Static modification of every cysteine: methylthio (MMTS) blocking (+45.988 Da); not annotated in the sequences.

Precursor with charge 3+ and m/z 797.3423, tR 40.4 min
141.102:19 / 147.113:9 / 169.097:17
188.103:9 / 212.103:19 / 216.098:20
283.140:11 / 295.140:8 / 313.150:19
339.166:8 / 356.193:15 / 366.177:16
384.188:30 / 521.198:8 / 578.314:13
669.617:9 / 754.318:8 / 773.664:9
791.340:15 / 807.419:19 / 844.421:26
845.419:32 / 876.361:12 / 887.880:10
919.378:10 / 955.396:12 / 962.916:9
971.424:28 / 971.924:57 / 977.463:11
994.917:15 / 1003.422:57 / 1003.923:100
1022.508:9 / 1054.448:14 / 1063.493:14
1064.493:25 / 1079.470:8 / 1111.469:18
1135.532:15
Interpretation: APNTPASGANGDGSM[Oxidation]SQTQSGSTVK plus an aluminium ion in place of three protons (+23.958 Da), site not determined
Certainty: 40%
Neutral mass: 2389.005 Da
Labelled peaks:
141.102	a2
147.113	y1
169.097	b2
188.103	internal NT-CO
212.103	internal PN
216.098	internal NT
283.140	b3
295.140	internal PNT-H2O
313.150	internal PNT
356.193	a4
366.177	b4-H2O
384.188	b4
578.314	y6
773.664	y24+++
791.340	prec-H2O+++
807.419	y8
876.361	y18++
955.396	y20++
971.924	y21-CH4SO++
994.917	y21-H2O++
1003.923	y21++
1022.508	y10
1054.448	y22++
1079.470	y23-CH4SO++
1111.469	y23++

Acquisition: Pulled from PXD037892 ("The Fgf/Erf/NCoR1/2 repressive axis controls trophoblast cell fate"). The sample material stems from Mus musculus. Sample details: strain: TSGFP trophoblast stem cell line; material: trophoblast stem cells; genotype: Tbl1x-3xFlag overexpression; treatment: PD0325901; dose: 3 µM; extract: anti-FLAG co-immunoprecipitation of nuclear extract, on-bead digest; method: Orbitrap Fusion Lumos. The sample was digested using trypsin. Note that fragmentation was by HCD.